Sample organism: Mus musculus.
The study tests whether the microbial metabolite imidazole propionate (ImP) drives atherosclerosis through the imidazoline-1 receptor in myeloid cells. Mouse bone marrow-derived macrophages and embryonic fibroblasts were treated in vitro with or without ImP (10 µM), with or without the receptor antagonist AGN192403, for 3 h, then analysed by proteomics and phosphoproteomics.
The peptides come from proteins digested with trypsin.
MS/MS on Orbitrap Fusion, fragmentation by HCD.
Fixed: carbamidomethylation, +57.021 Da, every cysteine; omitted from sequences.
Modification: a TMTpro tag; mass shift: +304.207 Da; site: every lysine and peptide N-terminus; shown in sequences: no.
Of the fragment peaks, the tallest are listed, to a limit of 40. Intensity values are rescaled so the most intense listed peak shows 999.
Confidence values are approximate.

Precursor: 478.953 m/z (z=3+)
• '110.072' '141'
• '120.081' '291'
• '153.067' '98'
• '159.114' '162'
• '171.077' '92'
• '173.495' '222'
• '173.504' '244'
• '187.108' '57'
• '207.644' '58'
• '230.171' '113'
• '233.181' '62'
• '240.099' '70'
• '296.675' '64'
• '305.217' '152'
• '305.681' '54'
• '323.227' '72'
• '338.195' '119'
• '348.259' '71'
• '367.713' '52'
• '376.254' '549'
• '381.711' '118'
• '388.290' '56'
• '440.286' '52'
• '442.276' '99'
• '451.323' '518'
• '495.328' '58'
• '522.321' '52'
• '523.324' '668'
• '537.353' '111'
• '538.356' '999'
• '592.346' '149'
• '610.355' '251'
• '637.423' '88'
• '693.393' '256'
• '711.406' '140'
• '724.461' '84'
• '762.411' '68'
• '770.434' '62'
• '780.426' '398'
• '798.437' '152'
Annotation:
  538.356 y2
  523.324 b2
  376.254 b1
  451.323 y1
  780.426 b5-18
  120.081 Imm-F
  693.393 b4-18
  610.355 b3
  159.114 internal SV-28
  305.217 tag ion
  798.437 b5
  592.346 b3-18
  711.406 b4
  637.423 y3
  724.461 y4
  348.259 a1
  495.328 a2
  187.108 internal SV
Hits:
1. AFSTSVSK [high]
Modified residues: only the fixed ones
Theoretical neutral mass: 1433.8375 Da
Explained intensity: 71%
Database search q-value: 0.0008
Observed mass: 1433.837 Da